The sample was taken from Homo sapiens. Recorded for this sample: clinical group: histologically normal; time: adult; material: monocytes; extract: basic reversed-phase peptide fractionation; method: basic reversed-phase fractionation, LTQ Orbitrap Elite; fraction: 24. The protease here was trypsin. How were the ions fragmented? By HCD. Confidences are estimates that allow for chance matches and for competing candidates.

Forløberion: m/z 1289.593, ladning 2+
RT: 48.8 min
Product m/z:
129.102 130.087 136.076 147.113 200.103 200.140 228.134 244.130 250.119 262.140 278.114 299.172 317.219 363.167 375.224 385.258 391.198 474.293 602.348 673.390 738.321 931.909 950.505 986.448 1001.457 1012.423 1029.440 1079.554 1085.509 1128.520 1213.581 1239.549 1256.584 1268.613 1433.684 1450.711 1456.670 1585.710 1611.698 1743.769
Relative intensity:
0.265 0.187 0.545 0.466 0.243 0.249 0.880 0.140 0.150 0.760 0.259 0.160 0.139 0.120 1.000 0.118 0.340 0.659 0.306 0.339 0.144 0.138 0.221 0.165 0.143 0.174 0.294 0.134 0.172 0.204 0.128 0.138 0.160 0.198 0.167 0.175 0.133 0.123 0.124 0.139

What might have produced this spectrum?
[Carbamyl]-AIYNSGQDHVQNEENYAQVLDK
Assignment confidence: 99%

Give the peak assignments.
m/z 147.11: y1
m/z 262.14: y2
m/z 375.22: y3
m/z 474.29: y4
m/z 602.35: y5
m/z 673.39: y6
m/z 950.51: y8
m/z 228.13: b2
m/z 391.20: b3
m/z 1029.44: b9
m/z 1128.52: b10
m/z 129.10: y1-H2O
m/z 130.09: y1-NH3
m/z 244.13: y2-H2O
m/z 1012.42: b9-NH3
m/z 1239.55: b11-NH3
m/z 200.14: a2
m/z 200.10: int. AQ
m/z 250.12: int. YN-CO
m/z 278.11: int. YN
m/z 299.17: int. AQV
m/z 363.17: int. YAQ
m/z 136.08: Imm-Y

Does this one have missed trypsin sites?
No, none.

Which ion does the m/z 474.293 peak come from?
m/z 474.293 is assigned as y4, that is, the last 4 residues (VLDK), charge 1+.